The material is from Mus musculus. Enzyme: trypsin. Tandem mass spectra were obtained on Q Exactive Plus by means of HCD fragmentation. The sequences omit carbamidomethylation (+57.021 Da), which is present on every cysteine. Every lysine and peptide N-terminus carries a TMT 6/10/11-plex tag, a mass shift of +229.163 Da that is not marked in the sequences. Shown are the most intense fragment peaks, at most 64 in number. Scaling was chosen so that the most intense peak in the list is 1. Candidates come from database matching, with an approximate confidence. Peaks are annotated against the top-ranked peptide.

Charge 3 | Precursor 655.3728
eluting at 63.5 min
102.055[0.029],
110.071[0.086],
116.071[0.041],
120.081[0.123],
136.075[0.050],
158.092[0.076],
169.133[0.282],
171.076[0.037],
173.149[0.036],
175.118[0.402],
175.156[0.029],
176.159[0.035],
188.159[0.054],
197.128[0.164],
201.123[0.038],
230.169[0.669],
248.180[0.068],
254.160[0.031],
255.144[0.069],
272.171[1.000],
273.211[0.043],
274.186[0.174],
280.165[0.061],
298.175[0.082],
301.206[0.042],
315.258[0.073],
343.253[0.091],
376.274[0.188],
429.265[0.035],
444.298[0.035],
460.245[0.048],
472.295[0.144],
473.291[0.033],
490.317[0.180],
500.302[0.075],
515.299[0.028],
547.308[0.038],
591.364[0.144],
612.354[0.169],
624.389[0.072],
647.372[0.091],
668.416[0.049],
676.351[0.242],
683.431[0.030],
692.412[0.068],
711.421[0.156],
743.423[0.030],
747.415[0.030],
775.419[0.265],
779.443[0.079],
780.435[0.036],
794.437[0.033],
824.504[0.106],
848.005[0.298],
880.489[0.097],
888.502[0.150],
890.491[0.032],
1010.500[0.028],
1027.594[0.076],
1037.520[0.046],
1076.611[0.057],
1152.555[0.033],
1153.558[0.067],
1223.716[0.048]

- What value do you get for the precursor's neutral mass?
  Neutral mass: 1963.097 Da; formula: (m/z − 1.00728) × 3.

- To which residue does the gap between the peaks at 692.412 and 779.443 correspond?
  They sit 87.031 apart, and that matches serine (S) (residue mass 87.032).

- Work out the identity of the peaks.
  imm E: 102.055
cleaved tag: 230.169
internal PVT-18: 280.165
internal PVT: 298.175
y1: 376.274
y2-17: 473.291
y2: 490.317
b3: 547.308
y3: 591.364
b4-64: 612.354
b4: 676.351
y4: 692.412
b5-64: 711.421
b5: 775.419
y5: 779.443
b6-64: 824.504
y6: 880.489
b6: 888.502
y8: 1076.611

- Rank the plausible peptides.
  1. M(+15.99)GLEVIPVTSTTNK (0.99)

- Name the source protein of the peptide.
  Pre-mRNA 3'-end-processing factor FIP1 (Fip1l1, Q9D824), residues 196 to 209.

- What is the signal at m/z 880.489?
  m/z 880.489 is y6: the last 6 residues (TSTTNK), charge 1+.

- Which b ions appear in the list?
  b3, b4, b5 and b6.

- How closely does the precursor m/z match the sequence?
  Calculation gives m/z 655.3761, hence an error of -5.1 ppm.